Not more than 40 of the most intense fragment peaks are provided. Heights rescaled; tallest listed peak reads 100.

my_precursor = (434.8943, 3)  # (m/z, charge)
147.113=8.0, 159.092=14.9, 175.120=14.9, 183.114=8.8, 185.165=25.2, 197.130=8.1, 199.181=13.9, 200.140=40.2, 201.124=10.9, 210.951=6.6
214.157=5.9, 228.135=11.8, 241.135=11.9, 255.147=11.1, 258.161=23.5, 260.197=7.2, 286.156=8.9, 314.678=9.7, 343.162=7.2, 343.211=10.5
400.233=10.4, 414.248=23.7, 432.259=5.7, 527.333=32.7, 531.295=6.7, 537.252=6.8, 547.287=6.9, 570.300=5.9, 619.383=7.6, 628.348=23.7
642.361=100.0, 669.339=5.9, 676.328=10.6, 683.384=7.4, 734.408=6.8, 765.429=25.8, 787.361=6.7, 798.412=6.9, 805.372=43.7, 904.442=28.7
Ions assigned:
- immonium W, 159.092
- y1, 175.120
- a2, 185.165
- y3-H2O, 414.248
- y3, 432.259
- y8-NH3 2+, 537.252
- y4, 547.287
- y5, 676.328
- y6-H2O, 787.361
- y6, 805.372
- y7, 904.442
Proposed peptides:
#1 IVWVEEDEKR [99%]
Elemental formula: C58H91N15O19; Monoisotopic mass: 1301.6616 Da; Mass error: -0.4 ppm; From protein: ATP-dependent RNA helicase laf-1 (laf-1, D0PV95); Protein's organism: Caenorhabditis elegans; Order not fixed by the main ion series: I1-W3, E8-K9
Another precursor seems to contribute: NLDLAAPR (2+, m/z 435.25): b2 228.135, b3 343.162, y3 343.211, y5 527.333, y6 642.361

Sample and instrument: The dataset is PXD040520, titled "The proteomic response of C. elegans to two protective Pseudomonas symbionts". Biological source: Caenorhabditis elegans. The sample: material: whole body; genotype: wild type; treatment: Pseudomonas lurida MYb11; time: 12 h post L4 (young adult); medium: peptone-free medium plates. The digest was prepared with trypsin. The mass spectrometer used was Orbitrap Fusion Lumos, with HCD as the fragmentation method.